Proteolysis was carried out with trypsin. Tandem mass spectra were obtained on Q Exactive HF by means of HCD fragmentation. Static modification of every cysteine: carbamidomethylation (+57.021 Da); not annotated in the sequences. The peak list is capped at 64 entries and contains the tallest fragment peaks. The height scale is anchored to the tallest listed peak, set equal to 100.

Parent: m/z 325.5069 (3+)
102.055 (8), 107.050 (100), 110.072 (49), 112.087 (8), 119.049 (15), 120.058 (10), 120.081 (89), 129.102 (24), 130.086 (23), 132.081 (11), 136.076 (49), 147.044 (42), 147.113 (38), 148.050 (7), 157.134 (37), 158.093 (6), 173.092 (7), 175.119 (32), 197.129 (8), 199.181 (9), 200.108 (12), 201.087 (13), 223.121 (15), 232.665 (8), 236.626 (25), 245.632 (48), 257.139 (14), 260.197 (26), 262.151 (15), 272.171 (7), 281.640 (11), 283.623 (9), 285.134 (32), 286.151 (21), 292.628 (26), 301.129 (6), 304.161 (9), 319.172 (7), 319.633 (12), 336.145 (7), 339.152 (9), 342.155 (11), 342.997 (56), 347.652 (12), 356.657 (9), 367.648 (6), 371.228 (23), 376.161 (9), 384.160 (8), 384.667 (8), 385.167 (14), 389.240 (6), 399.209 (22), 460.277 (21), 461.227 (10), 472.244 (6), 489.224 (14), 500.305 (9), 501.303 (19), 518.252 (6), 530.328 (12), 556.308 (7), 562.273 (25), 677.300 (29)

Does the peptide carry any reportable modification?
No modification to report.

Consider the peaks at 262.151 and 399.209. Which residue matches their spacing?
Between the peaks lies a gap of 137.058, matching histidine (H), for which the residue mass is 137.059.

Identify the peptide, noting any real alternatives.
ALLDYHSR [high]

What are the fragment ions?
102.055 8 none
107.050 100 none
110.072 49 Imm-H
112.087 8 Imm-R-NH3
119.049 15 none
120.058 10 none
120.081 89 none
129.102 24 none
130.086 23 none
132.081 11 none
136.076 49 Imm-Y
147.044 42 none
147.113 38 none
148.050 7 none
157.134 37 a2
158.093 6 y1-NH3
173.092 7 none
175.119 32 y1
197.129 8 none
199.181 9 none
200.108 12 y3 2+
201.087 13 none
223.121 15 none
232.665 8 none
236.626 25 none
245.632 48 none
257.139 14 none
260.197 26 none
262.151 15 y2
272.171 7 none
281.640 11 y4 2+
283.623 9 none
285.134 32 none
286.151 21 none
292.628 26 none
301.129 6 none
304.161 9 none
319.172 7 none
319.633 12 none
336.145 7 none
339.152 9 y5 2+
342.155 11 none
342.997 56 none
347.652 12 none
356.657 9 none
367.648 6 none
371.228 23 none
376.161 9 none
384.160 8 none
384.667 8 none
385.167 14 none
389.240 6 none
399.209 22 y3
460.277 21 none
461.227 10 none
472.244 6 none
489.224 14 none
500.305 9 none
501.303 19 none
518.252 6 none
530.328 12 none
556.308 7 none
562.273 25 y4
677.300 29 y5

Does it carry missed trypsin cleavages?
Missed cleavages: none.

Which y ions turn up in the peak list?
y1, y2, y3, y4 and y5.

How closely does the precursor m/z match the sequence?
Calculated m/z 325.5067 implies an error of +0.8 ppm.